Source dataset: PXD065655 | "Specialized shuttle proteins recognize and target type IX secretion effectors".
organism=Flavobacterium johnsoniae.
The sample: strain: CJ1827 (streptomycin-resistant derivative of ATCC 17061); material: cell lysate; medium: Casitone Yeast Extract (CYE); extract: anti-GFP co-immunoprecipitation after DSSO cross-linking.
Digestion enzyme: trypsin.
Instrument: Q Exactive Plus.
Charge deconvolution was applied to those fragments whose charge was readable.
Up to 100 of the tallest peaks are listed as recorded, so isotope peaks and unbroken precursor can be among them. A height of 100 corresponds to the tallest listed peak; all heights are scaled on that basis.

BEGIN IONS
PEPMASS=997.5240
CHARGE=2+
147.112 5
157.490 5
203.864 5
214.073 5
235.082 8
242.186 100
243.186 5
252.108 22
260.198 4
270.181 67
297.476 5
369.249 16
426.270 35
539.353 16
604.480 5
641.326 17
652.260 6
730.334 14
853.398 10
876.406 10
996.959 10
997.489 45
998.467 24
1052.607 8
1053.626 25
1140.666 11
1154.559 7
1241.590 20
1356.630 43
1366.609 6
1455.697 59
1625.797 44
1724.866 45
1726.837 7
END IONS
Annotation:
* 147.112 = y1 +K
* 260.198 = y2 +L
* 641.326 = y5 +HED
* 1154.559 = y10
* 1241.590 = y11 +S
* 1356.630 = y12 +D
* 1455.697 = y13 +V
* 1625.797 = y15 +GI
* 1724.866 = y16 +V
* 270.181 = b2 +(cam)-VI
* 369.249 = b3 +V
* 426.270 = b4 +G
* 539.353 = b5 +I
* 242.186 = a2
Assignment: (cam)-VIVGIVDSGVDIEHEDLK (0.70)